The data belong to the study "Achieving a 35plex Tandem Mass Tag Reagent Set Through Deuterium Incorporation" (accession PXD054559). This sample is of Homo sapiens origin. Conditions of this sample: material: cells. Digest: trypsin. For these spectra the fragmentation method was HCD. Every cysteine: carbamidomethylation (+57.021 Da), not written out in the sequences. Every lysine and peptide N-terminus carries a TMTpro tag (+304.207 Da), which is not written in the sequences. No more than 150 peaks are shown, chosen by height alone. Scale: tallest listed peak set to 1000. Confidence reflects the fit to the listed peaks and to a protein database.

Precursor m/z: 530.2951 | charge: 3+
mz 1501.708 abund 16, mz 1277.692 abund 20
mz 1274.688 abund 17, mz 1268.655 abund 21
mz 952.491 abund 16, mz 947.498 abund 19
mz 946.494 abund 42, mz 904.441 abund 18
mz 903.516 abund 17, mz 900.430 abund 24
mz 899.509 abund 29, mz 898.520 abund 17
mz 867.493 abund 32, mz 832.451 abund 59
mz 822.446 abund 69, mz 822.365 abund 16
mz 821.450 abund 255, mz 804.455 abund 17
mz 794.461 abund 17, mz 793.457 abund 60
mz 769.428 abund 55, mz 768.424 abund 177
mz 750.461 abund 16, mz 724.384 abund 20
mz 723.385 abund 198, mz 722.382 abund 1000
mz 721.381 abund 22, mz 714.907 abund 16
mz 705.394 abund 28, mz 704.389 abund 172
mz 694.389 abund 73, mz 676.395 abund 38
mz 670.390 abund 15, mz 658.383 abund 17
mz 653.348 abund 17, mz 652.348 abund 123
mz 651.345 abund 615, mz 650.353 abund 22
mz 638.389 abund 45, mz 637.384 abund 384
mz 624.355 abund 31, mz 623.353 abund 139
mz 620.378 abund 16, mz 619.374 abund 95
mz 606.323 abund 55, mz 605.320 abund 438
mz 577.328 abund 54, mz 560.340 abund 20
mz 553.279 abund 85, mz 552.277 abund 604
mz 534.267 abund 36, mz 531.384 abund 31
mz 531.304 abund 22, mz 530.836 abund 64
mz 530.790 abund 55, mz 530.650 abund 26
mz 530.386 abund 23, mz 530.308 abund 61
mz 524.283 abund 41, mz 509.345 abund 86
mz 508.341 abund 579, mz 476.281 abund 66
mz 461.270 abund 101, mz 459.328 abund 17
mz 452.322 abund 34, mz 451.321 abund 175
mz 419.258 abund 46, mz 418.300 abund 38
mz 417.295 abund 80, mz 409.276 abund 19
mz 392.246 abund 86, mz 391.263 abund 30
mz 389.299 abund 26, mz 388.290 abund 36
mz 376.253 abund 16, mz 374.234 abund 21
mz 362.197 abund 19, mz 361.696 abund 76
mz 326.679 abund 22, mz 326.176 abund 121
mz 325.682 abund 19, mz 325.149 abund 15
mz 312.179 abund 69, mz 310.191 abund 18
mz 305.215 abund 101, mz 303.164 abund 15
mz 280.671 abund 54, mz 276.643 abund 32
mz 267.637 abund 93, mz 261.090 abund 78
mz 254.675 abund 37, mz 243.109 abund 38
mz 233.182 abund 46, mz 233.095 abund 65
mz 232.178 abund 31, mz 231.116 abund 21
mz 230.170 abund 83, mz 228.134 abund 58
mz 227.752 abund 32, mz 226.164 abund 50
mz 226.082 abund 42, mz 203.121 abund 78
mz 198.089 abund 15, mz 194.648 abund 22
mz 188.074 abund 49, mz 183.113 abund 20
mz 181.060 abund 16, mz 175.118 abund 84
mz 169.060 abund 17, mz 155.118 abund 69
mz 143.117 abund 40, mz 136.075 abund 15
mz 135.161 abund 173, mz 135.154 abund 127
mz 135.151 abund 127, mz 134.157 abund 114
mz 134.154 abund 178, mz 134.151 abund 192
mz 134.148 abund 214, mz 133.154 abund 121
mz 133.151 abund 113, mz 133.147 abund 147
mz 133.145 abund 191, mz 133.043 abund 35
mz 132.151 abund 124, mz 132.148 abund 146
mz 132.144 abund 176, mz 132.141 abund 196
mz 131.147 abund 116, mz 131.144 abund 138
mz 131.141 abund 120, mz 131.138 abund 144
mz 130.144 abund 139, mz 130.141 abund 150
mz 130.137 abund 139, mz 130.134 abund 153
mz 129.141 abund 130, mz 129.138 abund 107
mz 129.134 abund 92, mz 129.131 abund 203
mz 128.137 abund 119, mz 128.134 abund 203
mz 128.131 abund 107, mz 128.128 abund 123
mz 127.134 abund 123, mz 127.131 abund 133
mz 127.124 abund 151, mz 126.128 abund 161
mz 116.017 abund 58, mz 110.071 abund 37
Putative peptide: SCVAVMEGK
Posterior probability: 99%
Close rivals: none
PTMs: only the fixed ones | Formula: C55[13C]14H119N13[15N]4O20S2 | Calculated monoisotopic mass: 1587.8610 Da | Precursor error: +1.6 ppm | Backbone bonds with an ion: 8 of 8 | From protein: Stress-70 protein, mitochondrial (HSPA9, P38646) | Location: 65-73 | Taxon: Homo sapiens | Observed mass: 1587.863 Da | Specificity: one end was not made by the enzyme
Peak assignments: 451.321 = y1 +K, 226.164 = y1²⁺, 508.341 = y2 +G, 254.675 = y2²⁺, 637.384 = y3 +E, 768.424 = y4 +M, 867.493 = y5 +V, 392.246 = b1 +S, 552.277 = b2 +C, 651.345 = b3 +V, 722.382 = b4 +A, 821.450 = b5 +V, 952.491 = b6 +M, 619.374 = y3-H2O, 310.191 = y3-H2O²⁺, 534.267 = b2-H2O, 623.353 = a3, 694.389 = a4, 793.457 = a5, 203.121 = internal VM-CO, 231.116 = internal VM, 233.095 = internal ME-CO, 261.090 = internal ME, 133.043 = C(cam) immonium, 305.215 = whole tag, 126.128 = reporter ion, 127.124 = reporter ion, 127.131 = reporter ion, 127.134 = reporter ion, 128.128 = reporter ion, 128.131 = reporter ion, 128.134 = reporter ion, 128.137 = reporter ion, 129.131 = reporter ion, 129.134 = reporter ion, 129.138 = reporter ion, 129.141 = reporter ion, 130.134 = reporter ion, 130.137 = reporter ion, 130.141 = reporter ion, 130.144 = reporter ion, 131.138 = reporter ion, 131.141 = reporter ion, 131.144 = reporter ion, 131.147 = reporter ion, 132.141 = reporter ion, 132.144 = reporter ion, 132.148 = reporter ion, 132.151 = reporter ion, 133.145 = reporter ion, 133.147 = reporter ion, 133.151 = reporter ion, 133.154 = reporter ion, 134.148 = reporter ion, 134.151 = reporter ion, 134.154 = reporter ion, 134.157 = reporter ion, 135.151 = reporter ion, 135.154 = reporter ion, 135.161 = reporter ion, 452.322 = y1 M+1, 509.345 = y2 M+1, 553.279 = b2 M+1, 620.378 = y3-H2O M+1, 624.355 = a3 M+1, 638.389 = y3 M+1, 652.348 = b3 M+1, 653.348 = b3 M+2, 723.385 = b4 M+1, 724.384 = b4 M+2, 769.428 = y4 M+1, 794.461 = a5 M+1, 822.446 = b5 M+1